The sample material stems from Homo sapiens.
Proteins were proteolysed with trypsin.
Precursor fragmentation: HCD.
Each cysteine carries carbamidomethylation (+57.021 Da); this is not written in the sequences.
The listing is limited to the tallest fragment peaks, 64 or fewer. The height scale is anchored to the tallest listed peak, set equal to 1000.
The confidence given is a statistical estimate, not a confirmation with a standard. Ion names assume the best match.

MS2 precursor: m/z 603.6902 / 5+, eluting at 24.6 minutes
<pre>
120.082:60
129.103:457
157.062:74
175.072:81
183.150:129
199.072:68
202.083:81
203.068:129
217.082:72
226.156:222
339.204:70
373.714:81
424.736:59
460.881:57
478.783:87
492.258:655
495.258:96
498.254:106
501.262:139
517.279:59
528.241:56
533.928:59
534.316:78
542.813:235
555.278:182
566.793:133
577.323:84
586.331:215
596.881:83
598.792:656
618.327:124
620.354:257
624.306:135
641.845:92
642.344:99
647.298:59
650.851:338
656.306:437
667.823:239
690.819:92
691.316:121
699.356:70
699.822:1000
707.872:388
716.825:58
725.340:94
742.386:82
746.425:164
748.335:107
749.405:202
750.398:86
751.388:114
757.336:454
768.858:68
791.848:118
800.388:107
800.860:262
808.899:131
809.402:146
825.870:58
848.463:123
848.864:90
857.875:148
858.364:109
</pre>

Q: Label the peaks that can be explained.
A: 492.258 y4 | 620.354 y5 +K | 848.463 y7 +VE | 424.736 y7++ | 498.254 y8++ +M[+15.9949] | 555.278 y9++ +N | 598.792 y10++ +S | 656.306 y11++ +D | 699.822 y12++ +S | 757.336 y13++ +D | 857.875 y15++ +NS | 226.156 b2 +PK | 517.279 b5 +SGF | 618.327 b6 +T | 746.425 b7 +K | 373.714 b7++ | 478.783 b9++ +PI | 542.813 b10++ +Q | 586.331 b11++ +S | 650.851 b12++ +E | 707.872 b13++ +N | 751.388 b14++ +S | 501.262 b14+++ | 808.899 b15++ +D | 566.793 y10-CH4SO++ | 624.306 y11-CH4SO++ | 647.298 y11-H2O++ | 667.823 y12-CH4SO++ | 690.819 y12-H2O++ | 691.316 y12-NH3++ | 725.340 y13-CH4SO++ | 748.335 y13-H2O++ | 791.848 y14-H2O++ | 825.870 y15-CH4SO++ | 848.864 y15-H2O++ | 577.323 b11-H2O++ | 641.845 b12-H2O++ | 642.344 b12-NH3++ | 699.356 b13-NH3++ | 742.386 b14-H2O++ | 800.388 b15-NH3++ | 175.072 int SD-CO | 199.072 int SE-H2O | 202.083 int NS | 203.068 int SD | 217.082 int SE | 339.204 int PIQ | 120.082 Imm-F | 809.402 b15++ isotope

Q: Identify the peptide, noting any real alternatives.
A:
  PKSGFTKPIQSENSDSDSNM[+15.9949]VEKPYGR 0.99

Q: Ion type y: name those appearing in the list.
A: y4, y5, y7, y8, y9, y10, y11, y12, y13 and y15.

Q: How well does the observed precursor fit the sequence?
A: +2.0 ppm, based on a calculated m/z of 603.6890.